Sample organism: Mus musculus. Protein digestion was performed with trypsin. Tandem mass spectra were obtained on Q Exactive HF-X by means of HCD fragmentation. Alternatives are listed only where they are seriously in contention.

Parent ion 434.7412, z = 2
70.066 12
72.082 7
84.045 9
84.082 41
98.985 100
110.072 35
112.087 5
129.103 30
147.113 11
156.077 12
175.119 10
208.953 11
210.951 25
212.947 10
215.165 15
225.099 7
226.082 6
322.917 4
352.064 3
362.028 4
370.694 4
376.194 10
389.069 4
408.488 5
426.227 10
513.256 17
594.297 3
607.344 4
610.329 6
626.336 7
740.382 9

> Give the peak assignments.
175.119 y1 +R
376.194 y4 +GGS
513.256 y5 +H
626.336 y6 +I
740.382 y7 +N
370.694 y7++
426.227 prec-NH3++
84.082 immonium K-NH3
110.072 immonium H
112.087 immonium R-NH3

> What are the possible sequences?
* KNIHGGSR, probability 99%

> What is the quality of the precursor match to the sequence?
Error in ppm: +0.4 (calculated m/z 434.7410).

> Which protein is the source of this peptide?
Protein Shroom3 (Shroom3, Q9QXN0), residues 587 to 594.